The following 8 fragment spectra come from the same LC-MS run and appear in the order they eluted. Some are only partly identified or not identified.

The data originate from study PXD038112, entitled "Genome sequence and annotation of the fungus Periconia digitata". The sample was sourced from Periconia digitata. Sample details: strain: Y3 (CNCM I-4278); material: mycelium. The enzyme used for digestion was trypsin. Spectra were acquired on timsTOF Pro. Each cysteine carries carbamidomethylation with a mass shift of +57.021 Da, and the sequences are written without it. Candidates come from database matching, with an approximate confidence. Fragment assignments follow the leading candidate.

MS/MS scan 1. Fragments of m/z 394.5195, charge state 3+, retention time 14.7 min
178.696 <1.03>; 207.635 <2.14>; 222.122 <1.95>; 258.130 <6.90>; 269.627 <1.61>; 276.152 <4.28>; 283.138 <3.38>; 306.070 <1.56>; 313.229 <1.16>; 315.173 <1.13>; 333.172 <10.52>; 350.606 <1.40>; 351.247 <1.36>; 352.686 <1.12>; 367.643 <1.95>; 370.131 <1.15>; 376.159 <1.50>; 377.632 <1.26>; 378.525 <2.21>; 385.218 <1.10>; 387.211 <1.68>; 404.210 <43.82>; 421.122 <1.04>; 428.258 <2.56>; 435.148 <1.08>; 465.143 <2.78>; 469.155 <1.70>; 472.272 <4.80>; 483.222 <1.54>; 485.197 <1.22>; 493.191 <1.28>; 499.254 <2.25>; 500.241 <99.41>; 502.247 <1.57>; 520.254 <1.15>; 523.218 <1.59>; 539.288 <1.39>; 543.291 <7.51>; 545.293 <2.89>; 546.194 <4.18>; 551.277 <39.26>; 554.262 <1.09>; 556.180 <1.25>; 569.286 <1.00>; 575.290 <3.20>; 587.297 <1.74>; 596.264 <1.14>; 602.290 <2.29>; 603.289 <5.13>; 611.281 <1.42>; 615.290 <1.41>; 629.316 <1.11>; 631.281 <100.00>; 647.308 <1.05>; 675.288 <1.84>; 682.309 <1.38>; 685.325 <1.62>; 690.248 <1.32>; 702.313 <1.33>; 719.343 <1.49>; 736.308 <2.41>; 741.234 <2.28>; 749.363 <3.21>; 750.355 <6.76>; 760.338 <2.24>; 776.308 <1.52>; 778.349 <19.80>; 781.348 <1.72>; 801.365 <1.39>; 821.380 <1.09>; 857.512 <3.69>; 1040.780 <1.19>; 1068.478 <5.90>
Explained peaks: 276.152 y2; 333.172 y3; 385.218 b3; 404.210 y4; 500.241 b4; 551.277 y5; 603.289 a5; 631.281 b5; 682.309 y6; 750.355 a6; 760.338 b6-H2O; 778.349 b6; 1068.478 y9
Proposed peptide: LRDDMFAGEK [0.99]
Modifications: none
Order not fixed by the main ion series: R2-D3, E9-K10

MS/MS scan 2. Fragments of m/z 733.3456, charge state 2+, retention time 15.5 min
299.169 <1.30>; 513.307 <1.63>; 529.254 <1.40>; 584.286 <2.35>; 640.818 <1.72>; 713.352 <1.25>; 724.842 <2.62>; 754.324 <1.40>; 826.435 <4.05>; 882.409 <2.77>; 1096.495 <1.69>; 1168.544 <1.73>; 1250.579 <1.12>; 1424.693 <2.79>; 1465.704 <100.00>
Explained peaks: 299.169 b3; 584.286 y10++; 640.818 y11++; 724.842 prec-NH3++; 754.324 y6; 882.409 y7; 1096.495 y9; 1465.704 prec
Proposed peptide: ANLADVKEEYEGK [0.90]
Modifications: none
Order not fixed by the main ion series: A1-N2, D5-V6, E8-K13

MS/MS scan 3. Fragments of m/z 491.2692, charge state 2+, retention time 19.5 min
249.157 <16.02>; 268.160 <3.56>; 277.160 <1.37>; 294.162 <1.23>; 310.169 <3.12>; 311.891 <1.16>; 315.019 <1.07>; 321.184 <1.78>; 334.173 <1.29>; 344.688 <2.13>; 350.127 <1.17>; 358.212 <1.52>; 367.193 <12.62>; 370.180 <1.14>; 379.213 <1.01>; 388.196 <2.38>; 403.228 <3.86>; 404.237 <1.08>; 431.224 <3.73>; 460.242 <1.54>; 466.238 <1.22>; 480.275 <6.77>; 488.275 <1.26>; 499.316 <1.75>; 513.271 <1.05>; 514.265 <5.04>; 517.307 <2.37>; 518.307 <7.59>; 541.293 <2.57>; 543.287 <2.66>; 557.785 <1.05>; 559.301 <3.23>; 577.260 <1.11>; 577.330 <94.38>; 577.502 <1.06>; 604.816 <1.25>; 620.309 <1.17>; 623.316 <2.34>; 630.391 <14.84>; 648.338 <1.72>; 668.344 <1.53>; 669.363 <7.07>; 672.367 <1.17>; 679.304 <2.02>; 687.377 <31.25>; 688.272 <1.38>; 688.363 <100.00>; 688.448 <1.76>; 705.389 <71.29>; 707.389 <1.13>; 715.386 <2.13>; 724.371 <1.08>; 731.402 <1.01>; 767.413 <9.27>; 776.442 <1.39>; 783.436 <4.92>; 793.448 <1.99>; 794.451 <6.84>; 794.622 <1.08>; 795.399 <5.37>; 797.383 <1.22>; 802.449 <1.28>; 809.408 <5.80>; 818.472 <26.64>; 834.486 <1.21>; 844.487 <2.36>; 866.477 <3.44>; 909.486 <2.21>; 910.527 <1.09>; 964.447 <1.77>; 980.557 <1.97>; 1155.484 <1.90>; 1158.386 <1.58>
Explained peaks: 249.157 a2; 334.173 internal LGY; 344.688 y6-NH3++; 367.193 y3; 431.224 internal PLGY; 480.275 y4; 577.330 y5; 672.367 b6; 688.363 y6-NH3; 705.389 y6; 818.472 y7
Proposed peptide: YIQPLGYK [0.99]
Modifications: none
Order not fixed by the main ion series: Y7-K8

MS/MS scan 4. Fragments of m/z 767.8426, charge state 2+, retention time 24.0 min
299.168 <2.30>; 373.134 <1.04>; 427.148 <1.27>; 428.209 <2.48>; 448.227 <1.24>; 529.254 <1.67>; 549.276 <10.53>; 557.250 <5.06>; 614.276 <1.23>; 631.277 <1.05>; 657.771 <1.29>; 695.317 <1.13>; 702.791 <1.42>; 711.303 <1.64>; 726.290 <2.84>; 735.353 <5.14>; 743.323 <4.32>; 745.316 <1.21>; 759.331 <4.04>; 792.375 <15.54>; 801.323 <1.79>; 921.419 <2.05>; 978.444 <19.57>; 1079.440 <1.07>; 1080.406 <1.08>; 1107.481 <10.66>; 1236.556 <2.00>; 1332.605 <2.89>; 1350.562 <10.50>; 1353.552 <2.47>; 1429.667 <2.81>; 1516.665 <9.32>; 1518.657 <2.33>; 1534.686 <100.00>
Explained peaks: 299.168 b3; 373.134 internal NEE; 428.209 b4; 448.227 y3; 529.254 a5; 549.276 y4; 557.250 b5; 614.276 b6; 702.791 y12-NH3++; 711.303 y12++; 726.290 b7-NH3; 735.353 y5; 743.323 b7; 759.331 prec-NH3++; 792.375 y6; 921.419 y7; 978.444 y8; 1107.481 y9; 1350.562 y11; 1534.686 prec
Proposed peptide: IANEEGEGWTCLR [0.99]
Modifications: only the fixed ones
Order not fixed by the main ion series: C11-R13

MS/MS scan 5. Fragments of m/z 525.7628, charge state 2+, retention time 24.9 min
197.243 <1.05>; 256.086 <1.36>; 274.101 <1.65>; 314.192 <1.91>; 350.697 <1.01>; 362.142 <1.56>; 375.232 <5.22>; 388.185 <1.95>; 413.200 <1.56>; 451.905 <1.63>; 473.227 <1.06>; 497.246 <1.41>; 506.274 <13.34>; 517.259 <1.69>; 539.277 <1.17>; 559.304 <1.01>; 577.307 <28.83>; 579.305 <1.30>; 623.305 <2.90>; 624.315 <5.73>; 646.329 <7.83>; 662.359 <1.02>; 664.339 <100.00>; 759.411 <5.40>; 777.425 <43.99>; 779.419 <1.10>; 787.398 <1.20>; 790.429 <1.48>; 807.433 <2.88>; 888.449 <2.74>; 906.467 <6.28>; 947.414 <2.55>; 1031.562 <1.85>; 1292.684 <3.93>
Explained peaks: 256.086 b3-H2O; 274.101 b3; 375.232 y3; 497.246 y9++; 506.274 y4; 559.304 y5-H2O; 577.307 y5; 646.329 y6-H2O; 664.339 y6; 759.411 y7-H2O; 777.425 y7; 888.449 y8-H2O; 906.467 y8
Proposed peptide: GSELSAMLSR [0.99]
Modifications: none
Order not fixed by the main ion series: L8-R10

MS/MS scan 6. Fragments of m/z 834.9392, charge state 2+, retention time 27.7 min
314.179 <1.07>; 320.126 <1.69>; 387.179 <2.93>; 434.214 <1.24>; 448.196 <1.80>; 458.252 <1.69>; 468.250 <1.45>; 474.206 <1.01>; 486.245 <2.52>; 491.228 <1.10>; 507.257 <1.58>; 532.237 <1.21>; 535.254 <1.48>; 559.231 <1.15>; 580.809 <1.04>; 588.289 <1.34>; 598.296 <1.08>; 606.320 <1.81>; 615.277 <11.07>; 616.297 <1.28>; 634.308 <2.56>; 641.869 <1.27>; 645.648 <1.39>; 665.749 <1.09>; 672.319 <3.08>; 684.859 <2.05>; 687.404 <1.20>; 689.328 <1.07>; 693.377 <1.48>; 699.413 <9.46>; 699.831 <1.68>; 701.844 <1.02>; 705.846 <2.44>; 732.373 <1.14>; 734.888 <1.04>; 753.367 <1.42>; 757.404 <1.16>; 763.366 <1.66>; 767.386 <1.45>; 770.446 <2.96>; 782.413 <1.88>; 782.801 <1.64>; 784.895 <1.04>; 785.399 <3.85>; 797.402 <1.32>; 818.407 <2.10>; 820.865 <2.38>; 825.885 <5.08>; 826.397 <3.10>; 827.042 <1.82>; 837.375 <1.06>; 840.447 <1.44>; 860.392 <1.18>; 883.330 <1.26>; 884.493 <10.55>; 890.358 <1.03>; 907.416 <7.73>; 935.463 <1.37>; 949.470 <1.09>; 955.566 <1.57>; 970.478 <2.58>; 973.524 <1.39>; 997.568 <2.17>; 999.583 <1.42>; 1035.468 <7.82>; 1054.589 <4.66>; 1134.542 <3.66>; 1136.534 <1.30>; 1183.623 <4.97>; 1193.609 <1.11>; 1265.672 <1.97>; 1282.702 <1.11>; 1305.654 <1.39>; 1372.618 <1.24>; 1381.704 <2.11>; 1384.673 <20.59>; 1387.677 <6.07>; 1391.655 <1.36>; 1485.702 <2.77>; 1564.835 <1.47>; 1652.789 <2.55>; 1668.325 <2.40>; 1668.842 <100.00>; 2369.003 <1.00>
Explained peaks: 387.179 b4; 468.250 b5-H2O; 486.245 b5; 641.869 y12++; 672.319 b7; 699.413 y6; 734.888 y14++; 757.404 a8; 767.386 b8-H2O; 770.446 y7; 785.399 b8; 884.493 y8; 970.478 b10; 997.568 y9; 1054.589 y10; 1183.623 y11; 1265.672 b13; 1282.702 y12
Proposed peptide: LSDAVEGINAPVVQTR [0.99]
Modifications: none
Order not fixed by the main ion series: L1-S2, D3-A4, P11-V13, Q14-R16

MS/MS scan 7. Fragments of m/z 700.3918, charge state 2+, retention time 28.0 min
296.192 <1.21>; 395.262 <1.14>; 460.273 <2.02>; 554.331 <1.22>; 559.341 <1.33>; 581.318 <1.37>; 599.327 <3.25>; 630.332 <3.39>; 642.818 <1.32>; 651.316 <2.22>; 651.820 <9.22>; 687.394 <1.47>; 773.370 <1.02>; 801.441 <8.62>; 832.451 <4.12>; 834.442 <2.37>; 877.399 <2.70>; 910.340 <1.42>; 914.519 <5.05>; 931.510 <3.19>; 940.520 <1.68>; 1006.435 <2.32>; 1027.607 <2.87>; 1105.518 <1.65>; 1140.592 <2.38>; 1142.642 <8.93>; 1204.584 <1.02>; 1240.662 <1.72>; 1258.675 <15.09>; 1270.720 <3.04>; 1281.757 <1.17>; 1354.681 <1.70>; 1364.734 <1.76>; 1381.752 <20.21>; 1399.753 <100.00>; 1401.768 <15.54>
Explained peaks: 460.273 y4; 559.341 y5; 581.318 b5-H2O; 599.327 b5; 687.394 y6; 801.441 y7; 914.519 y8; 940.520 b8; 1027.607 y9; 1140.592 b10; 1142.642 y10; 1270.720 y11
Proposed peptide: EKDLLNQVAELK [0.99]
Modifications: none
Order not fixed by the main ion series: A9-E10, L11-K12

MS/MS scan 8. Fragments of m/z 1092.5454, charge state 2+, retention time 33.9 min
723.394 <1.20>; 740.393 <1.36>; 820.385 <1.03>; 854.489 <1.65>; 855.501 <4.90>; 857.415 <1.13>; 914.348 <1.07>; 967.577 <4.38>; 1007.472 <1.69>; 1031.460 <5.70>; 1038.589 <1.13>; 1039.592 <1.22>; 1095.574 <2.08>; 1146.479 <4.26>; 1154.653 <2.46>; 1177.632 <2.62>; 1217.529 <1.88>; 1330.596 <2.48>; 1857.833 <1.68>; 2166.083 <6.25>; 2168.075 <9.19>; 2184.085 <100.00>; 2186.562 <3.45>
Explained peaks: 723.394 b7-H2O; 854.489 b8; 967.577 b9; 1031.460 y10; 1146.479 y11; 1217.529 y12; 1330.596 y13; 2184.085 prec
Proposed peptide: ITLIENGILADPNPSDASESK [0.60]; alternatively anything else [0.40]